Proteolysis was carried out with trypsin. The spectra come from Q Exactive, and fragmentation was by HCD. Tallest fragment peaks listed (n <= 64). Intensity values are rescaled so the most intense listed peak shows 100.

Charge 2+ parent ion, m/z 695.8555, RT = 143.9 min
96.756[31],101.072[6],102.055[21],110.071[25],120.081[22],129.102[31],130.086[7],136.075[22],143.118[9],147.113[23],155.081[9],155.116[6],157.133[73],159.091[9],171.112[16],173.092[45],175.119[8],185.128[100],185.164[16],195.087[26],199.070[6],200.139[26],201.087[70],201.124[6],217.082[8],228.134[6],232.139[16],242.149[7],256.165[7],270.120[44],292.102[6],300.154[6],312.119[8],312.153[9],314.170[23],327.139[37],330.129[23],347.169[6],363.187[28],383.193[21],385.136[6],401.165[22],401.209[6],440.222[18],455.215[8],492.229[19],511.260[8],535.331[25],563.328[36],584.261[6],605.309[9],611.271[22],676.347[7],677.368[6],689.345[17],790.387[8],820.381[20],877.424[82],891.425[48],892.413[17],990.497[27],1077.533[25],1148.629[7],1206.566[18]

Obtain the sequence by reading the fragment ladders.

For precursor m/z 695.8555 and charge 2+: neutral mass 1389.696 Da.

For the y series, read from the C-terminus and start from water plus a proton (19.018):
y1 147.113: +128.095 = K
y3 363.187: +216.074 = a gap consistent with D + T, or E + S
y4 492.229: +129.042 = E
y5 605.309: +113.080 = L/I
y6 676.347: +71.038 = A
y7 790.387: +114.040 = N
y8 877.424: +87.037 = S
y9 990.497: +113.073 = L/I
y10 1077.533: +87.036 = S
y11 1206.566: +129.033 = E
The whole peptide (MH+) lies 184.14 above the last y ion, matching a gap consistent with A + L/I

Starting from a proton (1.007), the b series reads from the N-terminus:
b2 185.128: +184.121 = a gap consistent with A + L/I
b3 314.170: +129.042 = E
b4 401.209: +87.039 = S

Partial sequence: <184.121>ESLSNALE<216.074>K. Mass does not tell L from I, so L stands for either.

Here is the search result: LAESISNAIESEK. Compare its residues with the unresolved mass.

LA accounts for the 184.121 gap (calc. 184.121).
SE accounts for the 216.074 gap (calc. 216.075).
Its calculated mass is 1389.699 Da, and the precursor gives 1389.696.

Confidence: 99%
Assigned peaks:
mz,ion
147.113,y1 +K
363.187,y3 +SE
492.229,y4 +E
605.309,y5 +I
676.347,y6 +A
790.387,y7 +N
877.424,y8 +S
990.497,y9 +I
1077.533,y10 +S
1206.566,y11 +E
185.128,b2 +LA
314.170,b3 +E
401.209,b4 +S
129.102,y1-18
130.086,y1-17
383.193,b4-18
157.133,a2
102.055,imm. E